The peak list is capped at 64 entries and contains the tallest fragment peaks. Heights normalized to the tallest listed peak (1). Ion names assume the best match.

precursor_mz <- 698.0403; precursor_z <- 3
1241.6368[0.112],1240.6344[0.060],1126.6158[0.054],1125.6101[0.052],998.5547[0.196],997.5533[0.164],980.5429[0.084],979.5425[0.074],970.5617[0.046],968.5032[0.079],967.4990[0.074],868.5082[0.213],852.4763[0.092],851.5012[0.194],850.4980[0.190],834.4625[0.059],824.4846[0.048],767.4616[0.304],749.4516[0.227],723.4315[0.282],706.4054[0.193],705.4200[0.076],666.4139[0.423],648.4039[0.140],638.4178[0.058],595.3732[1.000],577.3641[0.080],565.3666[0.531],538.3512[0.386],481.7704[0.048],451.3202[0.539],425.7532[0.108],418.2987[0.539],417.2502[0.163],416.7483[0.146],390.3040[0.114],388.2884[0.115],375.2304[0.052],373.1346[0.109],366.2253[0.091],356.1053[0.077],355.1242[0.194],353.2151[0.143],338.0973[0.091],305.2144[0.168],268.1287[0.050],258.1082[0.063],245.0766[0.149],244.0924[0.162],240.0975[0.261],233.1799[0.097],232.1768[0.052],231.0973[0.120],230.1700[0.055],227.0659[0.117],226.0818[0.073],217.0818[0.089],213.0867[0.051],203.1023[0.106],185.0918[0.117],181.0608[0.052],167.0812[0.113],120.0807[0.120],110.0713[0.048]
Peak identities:
120.0807: F immonium
185.0918: int. TT-H2O
203.1023: int. TT
213.0867: int. TE-H2O
217.0818: int. DE-CO
227.0659: int. DE-H2O
231.0973: int. TE
240.0975: int. EQ-H2O
244.0924: int. QD
245.0766: int. DE
258.1082: int. EQ
305.2144: whole tag
353.2151: y4-H2O^2
355.1242: int. EQD-H2O
373.1346: int. EQD
390.3040: a1
418.2987: b1
451.3202: y1
538.3512: y2
565.3666: b2
577.3641: y3-H2O
595.3732: y3
638.4178: a3
648.4039: b3-H2O
666.4139: b3
705.4200: y4-H2O
706.4054: y4-NH3
723.4315: y4
749.4516: b4-H2O
767.4616: b4
834.4625: y5-H2O
850.4980: b5-H2O
851.5012: b5-H2O M+1
852.4763: y5
868.5082: b5
967.4990: y6
968.5032: y6 M+1
979.5425: b6-H2O
980.5429: b6-H2O M+1
997.5533: b6
998.5547: b6 M+1
1125.6101: b7
1126.6158: b7 M+1
1240.6344: b8
Likeliest peptide: [+304.2071]-LFTTTEQDEQGSK[+304.2071] [99%]
Modified residues: a TMTpro tag on the N-terminus and a TMTpro tag on K13
Elemental formula: C78[13C]14H148N18[15N]4O32
Calculated mass: 2091.0981 Da
Precursor error: +0.5 ppm
Share of listed intensity explained: 84%
Protein: Inositol 1,4,5-trisphosphate-gated calcium channel ITPR3 (ITPR3, Q14573)
Observed mass: 2091.099 Da

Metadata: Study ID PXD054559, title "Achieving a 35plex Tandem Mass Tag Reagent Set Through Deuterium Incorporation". The sample material stems from Homo sapiens. Sample conditions: material: cells. Cleaved with trypsin. Precursor fragmentation: HCD.